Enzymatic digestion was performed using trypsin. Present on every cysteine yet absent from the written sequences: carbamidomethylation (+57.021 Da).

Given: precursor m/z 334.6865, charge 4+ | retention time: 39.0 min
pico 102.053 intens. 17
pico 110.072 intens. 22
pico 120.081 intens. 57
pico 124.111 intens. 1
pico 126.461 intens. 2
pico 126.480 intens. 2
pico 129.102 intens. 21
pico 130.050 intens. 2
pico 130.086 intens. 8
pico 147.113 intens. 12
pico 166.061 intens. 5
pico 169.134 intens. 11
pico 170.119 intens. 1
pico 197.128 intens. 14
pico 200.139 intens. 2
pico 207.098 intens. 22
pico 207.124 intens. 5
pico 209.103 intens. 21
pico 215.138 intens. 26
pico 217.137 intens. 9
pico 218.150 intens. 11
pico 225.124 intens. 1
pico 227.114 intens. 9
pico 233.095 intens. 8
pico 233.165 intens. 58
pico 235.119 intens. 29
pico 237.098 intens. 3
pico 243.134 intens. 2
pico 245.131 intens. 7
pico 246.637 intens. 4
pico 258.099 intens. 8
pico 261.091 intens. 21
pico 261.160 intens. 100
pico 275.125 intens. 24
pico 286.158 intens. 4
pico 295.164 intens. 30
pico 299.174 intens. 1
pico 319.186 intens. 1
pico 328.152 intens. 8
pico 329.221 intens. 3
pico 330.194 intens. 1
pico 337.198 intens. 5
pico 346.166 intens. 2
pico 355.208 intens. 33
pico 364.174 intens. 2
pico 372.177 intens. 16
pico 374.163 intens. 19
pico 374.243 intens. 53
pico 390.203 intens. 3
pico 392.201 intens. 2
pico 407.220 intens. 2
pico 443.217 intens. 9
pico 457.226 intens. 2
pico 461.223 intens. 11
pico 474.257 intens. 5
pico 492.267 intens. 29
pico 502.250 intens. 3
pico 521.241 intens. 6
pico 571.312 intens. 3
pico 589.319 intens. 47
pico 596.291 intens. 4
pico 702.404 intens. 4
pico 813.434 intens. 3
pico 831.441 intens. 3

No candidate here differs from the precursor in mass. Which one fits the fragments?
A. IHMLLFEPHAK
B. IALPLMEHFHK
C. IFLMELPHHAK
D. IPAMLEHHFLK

Final answer: C, IFLMELPHHAK. Matching the b and y ions to the spectrum gives 3 for A, 1 for B, 11 for C and 1 for D.

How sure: near certain
Ion assignments:
261.160 b2
233.165 a2
120.081 F immonium
374.243 b3
589.319 y5
355.208 y3
295.164 y5++
235.119 int PH
492.267 y4
215.138 int EL-CO
275.125 int HH
110.072 H immonium
261.091 int ME
209.103 int HA
129.102 y1-H2O
372.177 int PHH
147.113 y1
218.150 y2
443.217 int PHHA
217.137 int LM-CO
130.086 y1-NH3
233.095 int ME-CO
245.131 int LM
521.241 int FLME
207.124 int PH-CO
474.257 y4-H2O
337.198 y3-H2O
702.404 y6
246.637 y4++
831.441 y7
813.434 y7-H2O
392.201 int FLM
200.139 y2-H2O
407.220 y7-H2O++
243.134 int EL
225.124 int EL-H2O